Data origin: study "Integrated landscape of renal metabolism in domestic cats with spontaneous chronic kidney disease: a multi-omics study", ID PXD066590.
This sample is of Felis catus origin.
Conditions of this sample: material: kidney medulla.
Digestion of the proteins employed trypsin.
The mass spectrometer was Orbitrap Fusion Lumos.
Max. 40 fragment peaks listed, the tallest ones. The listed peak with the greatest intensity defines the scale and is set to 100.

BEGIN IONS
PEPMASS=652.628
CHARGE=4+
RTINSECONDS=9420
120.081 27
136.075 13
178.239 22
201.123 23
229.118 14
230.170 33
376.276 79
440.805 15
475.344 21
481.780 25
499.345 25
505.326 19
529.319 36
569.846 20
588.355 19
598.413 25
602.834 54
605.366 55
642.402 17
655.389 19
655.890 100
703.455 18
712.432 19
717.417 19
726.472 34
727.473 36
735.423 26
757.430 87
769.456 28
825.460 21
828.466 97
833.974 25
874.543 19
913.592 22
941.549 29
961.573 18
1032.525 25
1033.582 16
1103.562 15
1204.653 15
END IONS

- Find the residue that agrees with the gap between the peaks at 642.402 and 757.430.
  The two peaks differ by 115.028; this matches aspartate (D), residue mass 115.027.

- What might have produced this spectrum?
  (+229.16)-DAILDALENLTAEEFK(+229.16)K(+229.16)
P(correct): 99%

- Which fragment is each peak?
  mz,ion
120.08,imm F
201.12,int. LD-CO
229.12,int. LD
230.17,intact tag
376.28,y1
440.81,y3++
505.33,y4++
529.32,b3
569.85,y5++
605.37,y6++
642.40,b4
655.89,y7++
712.43,y8++
757.43,b5
769.46,y9++
825.46,y10-NH3++
828.47,b6
833.97,y10++
941.55,b7

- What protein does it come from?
  PYD and CARD domain containing (PYCARD, A0ABI7YZT8), residues 6 to 22.

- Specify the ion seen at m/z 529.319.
  m/z 529.319 is due to b3, that is, the first 3 residues (DAI), charge 1+.